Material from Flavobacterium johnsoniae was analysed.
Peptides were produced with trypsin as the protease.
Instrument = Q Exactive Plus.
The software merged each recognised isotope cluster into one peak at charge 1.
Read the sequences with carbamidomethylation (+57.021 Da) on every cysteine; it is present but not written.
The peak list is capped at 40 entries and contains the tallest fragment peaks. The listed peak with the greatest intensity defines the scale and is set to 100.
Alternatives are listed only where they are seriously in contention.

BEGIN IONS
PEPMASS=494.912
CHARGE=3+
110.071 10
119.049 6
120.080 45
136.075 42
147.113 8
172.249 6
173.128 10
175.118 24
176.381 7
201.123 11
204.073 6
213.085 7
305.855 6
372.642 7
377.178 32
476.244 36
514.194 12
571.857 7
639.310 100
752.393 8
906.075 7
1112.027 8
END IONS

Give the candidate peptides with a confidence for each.
ISPDGNFLYVSDR
Match confidence: very strong

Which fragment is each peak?
175.118 [y1] | 377.178 [y3] | 476.244 [y4] | 639.310 [y5] | 752.393 [y6] | 201.123 [b2] | 173.128 [a2] | 213.085 [int. PD] | 120.080 [F immonium] | 136.075 [Y immonium]

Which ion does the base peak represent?
The peak at m/z 639.310 comes from y5, that is, the last 5 residues (YVSDR), charge 1+.

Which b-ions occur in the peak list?
b2.

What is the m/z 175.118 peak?
mz=175.118; ion=y1; description=the last residue (R), charge 1+